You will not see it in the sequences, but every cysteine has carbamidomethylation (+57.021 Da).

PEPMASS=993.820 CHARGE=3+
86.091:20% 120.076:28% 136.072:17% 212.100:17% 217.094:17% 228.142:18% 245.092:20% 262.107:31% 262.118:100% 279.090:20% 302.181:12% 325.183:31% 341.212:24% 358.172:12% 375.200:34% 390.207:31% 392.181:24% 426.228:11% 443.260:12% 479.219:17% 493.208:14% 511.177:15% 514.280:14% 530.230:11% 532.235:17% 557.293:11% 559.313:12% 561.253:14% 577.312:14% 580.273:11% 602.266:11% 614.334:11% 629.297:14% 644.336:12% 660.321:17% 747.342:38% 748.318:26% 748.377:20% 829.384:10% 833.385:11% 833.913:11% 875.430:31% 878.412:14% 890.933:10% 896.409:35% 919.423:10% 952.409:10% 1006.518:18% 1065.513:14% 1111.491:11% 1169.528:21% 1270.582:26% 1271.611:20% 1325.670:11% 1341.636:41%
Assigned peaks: 390.207 y3 | 747.342 y6 | 875.430 y7 | 1169.528 y9 | 1270.582 y10 | 1341.636 y11 | 833.385 y14^2+ | 262.118 b2 | 375.200 b3 | 559.313 b5 | 245.092 b2-17 | 358.172 b3-17 | 325.183 internal PNL | 341.212 internal NII | 136.072 imm. Y
Best candidate: FNIIASLYDYNPNLATYMKPEMWGK
Probability: 90%
Close rivals: none
Mods: none | Formula: C139H203N31O38S2 | Calculated mass: 2978.4347 Da | Matched intensity: 42% | Neutral mass: 2978.438 Da

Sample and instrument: The sample was sourced from Homo sapiens. The digestion used trypsin. The spectra were recorded on TripleTOF 5600.